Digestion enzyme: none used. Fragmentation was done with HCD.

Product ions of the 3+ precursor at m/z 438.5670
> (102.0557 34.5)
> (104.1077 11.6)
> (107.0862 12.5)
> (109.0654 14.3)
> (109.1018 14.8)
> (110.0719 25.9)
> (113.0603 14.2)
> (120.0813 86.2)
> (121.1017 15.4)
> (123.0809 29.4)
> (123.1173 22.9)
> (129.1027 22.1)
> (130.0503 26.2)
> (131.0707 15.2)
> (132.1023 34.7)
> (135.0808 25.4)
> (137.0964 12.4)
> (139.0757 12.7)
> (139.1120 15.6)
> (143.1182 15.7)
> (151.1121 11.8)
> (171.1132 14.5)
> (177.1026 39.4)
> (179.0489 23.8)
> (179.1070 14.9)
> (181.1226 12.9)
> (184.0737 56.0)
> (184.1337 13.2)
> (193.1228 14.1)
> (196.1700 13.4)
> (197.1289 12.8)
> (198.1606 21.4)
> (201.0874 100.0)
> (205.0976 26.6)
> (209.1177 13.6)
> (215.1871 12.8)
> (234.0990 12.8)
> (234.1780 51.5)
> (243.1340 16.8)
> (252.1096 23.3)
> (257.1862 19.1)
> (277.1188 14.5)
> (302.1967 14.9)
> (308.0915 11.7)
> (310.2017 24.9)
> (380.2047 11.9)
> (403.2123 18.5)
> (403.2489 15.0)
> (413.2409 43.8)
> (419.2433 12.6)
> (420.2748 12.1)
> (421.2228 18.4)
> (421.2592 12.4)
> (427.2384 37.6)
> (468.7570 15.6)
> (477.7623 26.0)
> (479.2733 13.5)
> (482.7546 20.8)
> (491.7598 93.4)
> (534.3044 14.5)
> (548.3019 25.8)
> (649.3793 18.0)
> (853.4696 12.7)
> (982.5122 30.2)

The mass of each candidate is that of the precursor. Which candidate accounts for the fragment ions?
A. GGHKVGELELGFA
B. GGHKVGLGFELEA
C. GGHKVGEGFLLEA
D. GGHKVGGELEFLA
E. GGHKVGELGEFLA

B - GGHKVGLGFELEA. Matched b and y fragment ions: 3 for A, 9 for B, 6 for C, 4 for D and 4 for E.

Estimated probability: 99%
Ion assignments: 102.0557 immonium E, 110.0719 immonium H, 120.0813 immonium F, 201.0874 y2-H2O+, 234.0990 b3-H2O+, 252.1096 b3+, 380.2047 b4+, 427.2384 b9++, 479.2733 b5+, 482.7546 b10-H2O++, 491.7598 b10++, 548.3019 b11++, 649.3793 b7+, 853.4696 b9+, 982.5122 b10+